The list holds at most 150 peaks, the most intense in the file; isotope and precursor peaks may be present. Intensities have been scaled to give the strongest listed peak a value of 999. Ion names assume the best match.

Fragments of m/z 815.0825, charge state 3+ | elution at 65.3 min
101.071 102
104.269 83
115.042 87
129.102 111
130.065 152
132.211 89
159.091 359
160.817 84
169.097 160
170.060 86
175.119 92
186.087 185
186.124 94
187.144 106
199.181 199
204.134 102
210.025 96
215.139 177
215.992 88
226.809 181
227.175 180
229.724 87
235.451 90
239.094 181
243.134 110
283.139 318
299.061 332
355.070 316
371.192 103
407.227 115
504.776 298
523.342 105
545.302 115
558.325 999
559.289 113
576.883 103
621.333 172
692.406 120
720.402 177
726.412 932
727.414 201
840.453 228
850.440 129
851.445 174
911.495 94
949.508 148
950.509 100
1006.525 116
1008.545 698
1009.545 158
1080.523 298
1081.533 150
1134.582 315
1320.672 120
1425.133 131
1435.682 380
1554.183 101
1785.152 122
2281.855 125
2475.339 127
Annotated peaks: 204.134 -> y2 +GK, 558.325 -> y6, 726.412 -> y8 +PA, 840.453 -> y9 +N, 911.495 -> y10 +A, 1008.545 -> y11 +P, 504.776 -> y11²⁺, 243.134 -> b2 +LE, 371.192 -> b3 +Q, 621.333 -> b5 +LH, 720.402 -> b6 +V, 949.508 -> b8 +TQ, 1006.525 -> b9 +G, 1134.582 -> b10 +Q, 1320.672 -> b11 +W, 1435.682 -> b12 +D, 129.102 -> y1-H2O, 186.124 -> y2-H2O, 559.289 -> b10-NH3²⁺, 215.139 -> a2, 692.406 -> a6, 169.097 -> int(PA), 186.087 -> int(QG), 283.139 -> int(PAN), 101.071 -> imm Q, 159.091 -> imm W, 727.414 -> y8 iso1, 950.509 -> b8 iso1, 1009.545 -> y11 iso1
Peptide candidates:
- LEQLHVTQGQWDPANPAPGSLGK | 99%
Mods: none; Elemental formula: C108H167N31O34; Theoretical neutral mass: 2442.2292 Da; Explained intensity: 62%; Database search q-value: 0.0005; Residues the ladder does not order: L1-E2, L4-H5, T7-Q8, P16-A17, P18-L21, G22-K23

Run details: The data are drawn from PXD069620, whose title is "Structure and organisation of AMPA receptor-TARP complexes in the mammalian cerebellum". Sample organism: Sus scrofa domesticus. Recorded for this sample: material: cerebellar synaptosome AMPA receptor complexes; treatment: GluA4 nanobody (Nb74) pull-down. The peptides come from proteins digested with trypsin. Run on Q Exactive Plus, fragmented with HCD.